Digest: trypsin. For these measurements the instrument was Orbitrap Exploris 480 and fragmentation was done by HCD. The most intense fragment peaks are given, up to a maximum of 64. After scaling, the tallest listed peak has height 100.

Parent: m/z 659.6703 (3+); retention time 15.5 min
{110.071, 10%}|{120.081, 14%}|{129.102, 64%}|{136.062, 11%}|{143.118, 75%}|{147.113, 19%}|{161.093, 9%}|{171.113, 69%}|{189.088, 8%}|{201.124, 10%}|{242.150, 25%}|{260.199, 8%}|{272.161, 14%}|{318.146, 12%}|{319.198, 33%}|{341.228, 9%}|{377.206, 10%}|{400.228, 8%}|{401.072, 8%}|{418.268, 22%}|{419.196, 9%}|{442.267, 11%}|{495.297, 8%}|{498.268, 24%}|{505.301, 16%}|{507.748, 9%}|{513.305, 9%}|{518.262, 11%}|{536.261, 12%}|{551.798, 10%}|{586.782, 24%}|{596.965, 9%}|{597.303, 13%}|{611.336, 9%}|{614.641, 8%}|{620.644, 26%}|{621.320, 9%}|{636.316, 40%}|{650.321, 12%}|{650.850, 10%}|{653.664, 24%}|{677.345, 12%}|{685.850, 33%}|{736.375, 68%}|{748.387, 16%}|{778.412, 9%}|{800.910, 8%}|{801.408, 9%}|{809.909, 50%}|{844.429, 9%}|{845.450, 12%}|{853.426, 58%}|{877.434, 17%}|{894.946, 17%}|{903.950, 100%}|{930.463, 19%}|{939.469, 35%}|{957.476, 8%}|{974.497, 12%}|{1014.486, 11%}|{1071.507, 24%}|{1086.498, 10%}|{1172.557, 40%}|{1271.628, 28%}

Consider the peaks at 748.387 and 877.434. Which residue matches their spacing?
The two peaks differ by 129.047; this matches glutamate (E), residue mass 129.043.

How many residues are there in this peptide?
19 residues long.

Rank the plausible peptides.
VATSFTVVTGHEAGDKTEK (0.99)

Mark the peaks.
{"y1": 147.113, "y3": 377.206, "y4": 505.301, "y6": 677.345, "y7": 748.387, "y8": 877.434, "y9": 1014.486, "y9(2+)": 507.748, "y10": 1071.507, "y10(2+)": 536.261, "y11": 1172.557, "y11(2+)": 586.782, "y12": 1271.628, "y12(2+)": 636.316, "y13(2+)": 685.850, "y14(2+)": 736.375, "y15(2+)": 809.909, "y16(2+)": 853.426, "y17(2+)": 903.950, "y18(2+)": 939.469, "b2": 171.113, "b3": 272.161, "b16(2+)": 800.910, "y1-18": 129.102, "y17-18(2+)": 894.946, "y18-18(2+)": 930.463, "a2": 143.118, "precursor-18(3+)": 653.664, "internal TS-28": 161.093, "internal TS": 189.088, "internal TV": 201.124, "immonium H": 110.071, "immonium F": 120.081, "b16(2+) isotope": 801.408}

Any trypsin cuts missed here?
1 skipped, after K16.

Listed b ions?
b2, b3 and b16.

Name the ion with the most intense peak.
m/z: 903.950 | Ion: y17(2+) | Description: the last 17 residues (TSFTVVTGHEAGDKTEK), charge 2+